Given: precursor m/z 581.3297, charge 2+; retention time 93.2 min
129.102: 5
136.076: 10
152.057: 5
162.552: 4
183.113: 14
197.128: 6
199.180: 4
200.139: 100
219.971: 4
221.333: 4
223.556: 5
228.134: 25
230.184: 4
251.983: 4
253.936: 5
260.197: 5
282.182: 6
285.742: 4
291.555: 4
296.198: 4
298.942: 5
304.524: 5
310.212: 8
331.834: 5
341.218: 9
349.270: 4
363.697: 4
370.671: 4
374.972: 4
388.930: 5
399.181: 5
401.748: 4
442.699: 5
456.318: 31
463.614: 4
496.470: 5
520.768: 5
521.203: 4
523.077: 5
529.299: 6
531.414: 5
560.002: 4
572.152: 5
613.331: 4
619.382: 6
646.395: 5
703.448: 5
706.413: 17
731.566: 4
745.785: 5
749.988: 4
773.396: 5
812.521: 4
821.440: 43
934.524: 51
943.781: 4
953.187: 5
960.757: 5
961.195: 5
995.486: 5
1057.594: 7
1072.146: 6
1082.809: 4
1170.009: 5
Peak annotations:
- y2, 260.20
- y4, 456.32
- y5, 619.38
- y6, 706.41
- y7, 821.44
- y8, 934.52
- b2, 228.13
- b3, 341.22
- y1-H2O, 129.10
- a2, 200.14
- PV internal, 197.13
- PVL internal, 310.21
- Y immonium, 136.08
Proposed peptides: {"NLLDSYPVLK": 0.99}
Mods: none; Chemical formula: C54H88N12O16; Calculated mass: 1160.6441 Da; Error: +0.6 ppm; Matched intensity: 56%; Bond coverage: 6 of 9

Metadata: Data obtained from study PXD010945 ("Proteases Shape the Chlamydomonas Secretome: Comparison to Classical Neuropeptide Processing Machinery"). The analysed material came from Chlamydomonas reinhardtii. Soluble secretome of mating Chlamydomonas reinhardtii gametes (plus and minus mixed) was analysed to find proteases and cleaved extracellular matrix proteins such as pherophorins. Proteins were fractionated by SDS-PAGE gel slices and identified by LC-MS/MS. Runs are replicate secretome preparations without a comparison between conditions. Conditions of this sample: material: soluble secretome of mating gametes; extract: SDS-PAGE gel slice, tryptic digest. For digestion, trypsin was used. Instrument = Orbitrap Fusion.